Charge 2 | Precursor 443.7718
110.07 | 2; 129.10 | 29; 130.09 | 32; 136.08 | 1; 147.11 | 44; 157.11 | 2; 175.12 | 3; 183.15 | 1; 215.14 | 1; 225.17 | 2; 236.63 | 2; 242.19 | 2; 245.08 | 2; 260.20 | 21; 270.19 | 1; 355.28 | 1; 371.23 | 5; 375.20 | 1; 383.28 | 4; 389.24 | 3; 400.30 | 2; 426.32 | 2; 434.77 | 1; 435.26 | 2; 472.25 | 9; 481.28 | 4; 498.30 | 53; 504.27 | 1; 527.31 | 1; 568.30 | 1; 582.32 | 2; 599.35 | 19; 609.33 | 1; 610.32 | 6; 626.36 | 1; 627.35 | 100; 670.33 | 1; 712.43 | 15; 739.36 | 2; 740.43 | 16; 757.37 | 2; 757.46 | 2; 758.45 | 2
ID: RIIDEIK
Match confidence: likely
Also possible: RLIDELK, unlikely
The sequence fits with Ile and with Leu.
Measured neutral mass: 885.529 Da
Ion assignments (first sequence): 147.11 -> y1, 260.20 -> y2, 389.24 -> y3, 504.27 -> y4, 270.19 -> b2, 383.28 -> b3, 498.30 -> b4, 627.35 -> b5, 740.43 -> b6, 129.10 -> y1-18, 130.09 -> y1-17, 242.19 -> y2-18, 371.23 -> y3-18, 481.28 -> b4-17, 609.33 -> b5-18, 610.32 -> b5-17, 355.28 -> a3, 599.35 -> a5, 712.43 -> a6, 434.77 -> parent-18(2+), 435.26 -> parent-17(2+), 245.08 -> internal DE

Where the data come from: Peptides were produced with trypsin as the protease. Precursors were fragmented using HCD; instrument: Orbitrap Exploris 480.